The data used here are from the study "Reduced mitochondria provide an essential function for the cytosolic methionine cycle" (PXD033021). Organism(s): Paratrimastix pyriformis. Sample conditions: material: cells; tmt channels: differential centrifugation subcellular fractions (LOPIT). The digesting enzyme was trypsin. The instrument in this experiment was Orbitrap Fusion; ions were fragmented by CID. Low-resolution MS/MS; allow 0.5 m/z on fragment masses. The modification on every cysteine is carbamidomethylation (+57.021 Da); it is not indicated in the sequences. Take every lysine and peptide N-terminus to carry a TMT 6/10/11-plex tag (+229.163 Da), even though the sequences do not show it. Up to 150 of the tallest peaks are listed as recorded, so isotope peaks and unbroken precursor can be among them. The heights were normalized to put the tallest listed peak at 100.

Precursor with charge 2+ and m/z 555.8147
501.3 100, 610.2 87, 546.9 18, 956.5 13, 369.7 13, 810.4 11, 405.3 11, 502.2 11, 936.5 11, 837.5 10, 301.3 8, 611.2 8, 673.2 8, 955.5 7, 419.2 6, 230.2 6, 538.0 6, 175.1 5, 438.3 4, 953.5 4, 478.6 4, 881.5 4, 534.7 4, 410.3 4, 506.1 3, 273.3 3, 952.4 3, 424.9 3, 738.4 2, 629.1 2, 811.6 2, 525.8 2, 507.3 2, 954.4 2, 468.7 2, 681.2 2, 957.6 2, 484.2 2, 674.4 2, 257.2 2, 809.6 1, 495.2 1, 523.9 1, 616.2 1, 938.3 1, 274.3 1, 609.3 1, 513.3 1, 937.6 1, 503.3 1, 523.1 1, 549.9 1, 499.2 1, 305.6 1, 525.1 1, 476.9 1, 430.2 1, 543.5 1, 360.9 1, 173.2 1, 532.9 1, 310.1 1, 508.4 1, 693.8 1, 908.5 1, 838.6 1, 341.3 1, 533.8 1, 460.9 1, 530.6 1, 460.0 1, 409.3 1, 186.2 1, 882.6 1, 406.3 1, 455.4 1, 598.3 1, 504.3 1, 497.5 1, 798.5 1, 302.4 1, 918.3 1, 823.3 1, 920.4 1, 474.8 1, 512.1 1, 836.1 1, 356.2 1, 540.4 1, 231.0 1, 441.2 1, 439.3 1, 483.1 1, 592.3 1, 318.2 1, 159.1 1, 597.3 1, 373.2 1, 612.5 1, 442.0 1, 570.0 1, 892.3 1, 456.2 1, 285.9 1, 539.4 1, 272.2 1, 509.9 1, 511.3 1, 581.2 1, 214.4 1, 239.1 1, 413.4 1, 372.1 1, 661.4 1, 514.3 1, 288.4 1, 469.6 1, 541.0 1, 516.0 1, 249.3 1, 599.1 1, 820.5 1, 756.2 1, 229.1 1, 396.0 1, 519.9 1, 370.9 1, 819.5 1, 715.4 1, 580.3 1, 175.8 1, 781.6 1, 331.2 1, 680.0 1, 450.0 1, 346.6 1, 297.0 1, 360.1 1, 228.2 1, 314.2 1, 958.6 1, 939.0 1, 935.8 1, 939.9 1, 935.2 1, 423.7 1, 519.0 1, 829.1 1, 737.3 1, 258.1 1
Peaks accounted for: y5 = 501.3, b4 = 610.2, p-H2O 2+ = 546.9, b6 2+ = 369.7, y8 = 810.4, y5 iso1 = 502.2, b8 = 936.5, b7 = 837.5, b1 = 301.3, b4 iso1 = 611.2, y7 = 673.2, b7 2+ = 419.2, y1 = 175.1, b2 = 438.3, a2 = 410.3, a1 = 273.3, b6 = 738.4, y8 iso1 = 811.6, y7 iso1 = 674.4, b8 iso1 = 937.6, b7 iso1 = 838.6, b2 iso1 = 439.3
Assignment: AHGN[Deamidated]AGVVR [firm, 99%]
Mods: deamidation on N4
Monoisotopic mass: 1109.6144 Da
Error: +0.4 ppm
Intensity explained: 68%
Cleavages seen: 6 of 8
Protein: 60S ribosomal protein L35a-1 (PAPYR_3119, A0ABQ8UT20)
Position in protein: 76-84
Protein's organism: Paratrimastix pyriformis